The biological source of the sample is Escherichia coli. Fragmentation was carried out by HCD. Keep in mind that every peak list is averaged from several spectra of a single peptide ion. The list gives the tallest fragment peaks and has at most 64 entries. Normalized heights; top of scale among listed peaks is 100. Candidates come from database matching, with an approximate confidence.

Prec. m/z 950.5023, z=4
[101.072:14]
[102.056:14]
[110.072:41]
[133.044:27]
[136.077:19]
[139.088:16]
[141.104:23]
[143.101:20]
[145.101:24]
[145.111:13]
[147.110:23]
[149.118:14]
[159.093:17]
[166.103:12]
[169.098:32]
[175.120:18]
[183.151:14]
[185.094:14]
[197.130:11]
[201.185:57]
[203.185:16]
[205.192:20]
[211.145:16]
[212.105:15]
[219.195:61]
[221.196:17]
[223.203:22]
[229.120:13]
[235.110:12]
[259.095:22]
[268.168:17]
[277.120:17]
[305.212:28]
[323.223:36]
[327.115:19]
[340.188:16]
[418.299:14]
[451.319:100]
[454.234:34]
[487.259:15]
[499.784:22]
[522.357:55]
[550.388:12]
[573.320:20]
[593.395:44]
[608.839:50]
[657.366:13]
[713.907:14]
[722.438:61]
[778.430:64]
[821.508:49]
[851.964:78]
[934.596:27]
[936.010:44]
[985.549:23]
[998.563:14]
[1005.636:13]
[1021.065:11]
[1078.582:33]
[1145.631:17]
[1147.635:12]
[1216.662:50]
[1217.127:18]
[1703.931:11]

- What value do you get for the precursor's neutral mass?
  3797.980 Da, calculated as (m/z − 1.00728) × 4.

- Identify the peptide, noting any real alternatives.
  1. (itraq8)-LDGASLHFAPLEFPAVADFEC(cam)TTALVEAAK(itraq8) | near certain

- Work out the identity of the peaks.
  imm(E): 102.056
imm(H): 110.072
imm(C(cam)): 133.044
int. AP-CO: 141.104
int. AP: 169.098
int. PL-CO: 183.151
int. PL: 211.145
int. VE: 229.120
int. PAV: 268.168
int. EF: 277.120
cleaved tag: 305.212
int. PLE: 340.188
b1: 418.299
y1: 451.319
int. PAVAD: 454.234
int. PLEF: 487.259
b7++: 499.784
y2: 522.357
b8++: 573.320
y3: 593.395
b9++: 608.839
b10++: 657.366
b11++: 713.907
y4: 722.438
b12++: 778.430
y5: 821.508
b13++: 851.964
y6: 934.596
b15++: 936.010
b16++: 985.549
b7: 998.563
y7: 1005.636
b17++: 1021.065
b18++: 1078.582
b8: 1145.631
b9: 1216.662

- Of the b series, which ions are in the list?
  b1, b7, b8, b9, b10, b11, b12, b13, b15, b16, b17 and b18.

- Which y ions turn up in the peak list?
  y1, y2, y3, y4, y5, y6 and y7.